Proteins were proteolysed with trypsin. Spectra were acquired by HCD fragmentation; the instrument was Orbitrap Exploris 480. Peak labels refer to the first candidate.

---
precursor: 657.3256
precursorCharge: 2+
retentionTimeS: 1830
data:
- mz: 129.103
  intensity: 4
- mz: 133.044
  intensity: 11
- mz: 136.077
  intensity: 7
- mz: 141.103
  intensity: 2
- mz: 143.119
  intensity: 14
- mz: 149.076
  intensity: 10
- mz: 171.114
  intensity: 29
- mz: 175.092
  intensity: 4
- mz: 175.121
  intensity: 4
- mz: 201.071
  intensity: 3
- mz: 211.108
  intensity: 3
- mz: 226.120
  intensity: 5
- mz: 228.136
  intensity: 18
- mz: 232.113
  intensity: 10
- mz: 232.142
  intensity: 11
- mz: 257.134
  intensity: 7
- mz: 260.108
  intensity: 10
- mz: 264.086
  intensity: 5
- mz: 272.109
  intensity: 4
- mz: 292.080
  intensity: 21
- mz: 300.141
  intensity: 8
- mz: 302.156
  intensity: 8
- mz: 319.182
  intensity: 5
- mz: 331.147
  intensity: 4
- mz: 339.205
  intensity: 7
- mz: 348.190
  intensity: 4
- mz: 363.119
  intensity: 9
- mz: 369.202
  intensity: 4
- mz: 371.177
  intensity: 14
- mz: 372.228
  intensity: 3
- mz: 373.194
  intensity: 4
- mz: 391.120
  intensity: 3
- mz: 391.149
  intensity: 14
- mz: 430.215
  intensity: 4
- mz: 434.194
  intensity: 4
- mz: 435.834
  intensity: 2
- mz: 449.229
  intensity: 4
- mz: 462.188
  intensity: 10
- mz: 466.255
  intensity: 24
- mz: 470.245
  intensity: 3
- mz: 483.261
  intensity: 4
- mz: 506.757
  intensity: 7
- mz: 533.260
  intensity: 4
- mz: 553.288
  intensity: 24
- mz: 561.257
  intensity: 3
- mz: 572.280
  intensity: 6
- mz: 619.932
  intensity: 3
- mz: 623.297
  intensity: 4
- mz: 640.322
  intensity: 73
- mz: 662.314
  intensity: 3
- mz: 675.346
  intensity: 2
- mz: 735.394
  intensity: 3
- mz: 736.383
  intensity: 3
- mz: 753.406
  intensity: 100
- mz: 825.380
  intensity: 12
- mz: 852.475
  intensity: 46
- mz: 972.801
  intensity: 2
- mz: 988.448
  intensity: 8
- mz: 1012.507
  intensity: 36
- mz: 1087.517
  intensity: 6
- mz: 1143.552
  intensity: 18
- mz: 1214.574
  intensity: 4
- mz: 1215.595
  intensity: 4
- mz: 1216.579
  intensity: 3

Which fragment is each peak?
- 175.121: y1+ +R
- 232.142: y2+ +G
- 369.202: y3+ +H
- 466.255: y4+ +P
- 553.288: y5+ +S
- 640.322: y6+ +S
- 753.406: y7+ +L
- 852.475: y8+ +V
- 1012.507: y9+ +C(cam)
- 506.757: y9++
- 1143.552: y10+ +M
- 572.280: y10++
- 171.114: b2+ +VA
- 302.156: b3+ +M
- 462.188: b4+ +C(cam)
- 561.257: b5+ +V
- 449.229: y4-NH3+
- 623.297: y6-NH3+
- 735.394: y7-H2O+
- 736.383: y7-NH3+
- 143.119: a2+
- 434.194: a4+
- 533.260: a5+
- 232.113: internal C(cam)V-CO
- 260.108: internal C(cam)V
- 264.086: internal MC(cam)-CO
- 292.080: internal MC(cam)
- 363.119: internal AMC(cam)
- 373.194: internal C(cam)VL
- 391.149: internal MC(cam)V
- 133.044: imm(C(cam))

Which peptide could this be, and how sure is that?
VAMC(cam)VLSSPHGR (near certain)

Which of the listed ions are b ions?
b2, b3, b4 and b5.

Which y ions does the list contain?
y1, y2, y3, y4, y5, y6, y7, y8, y9 and y10.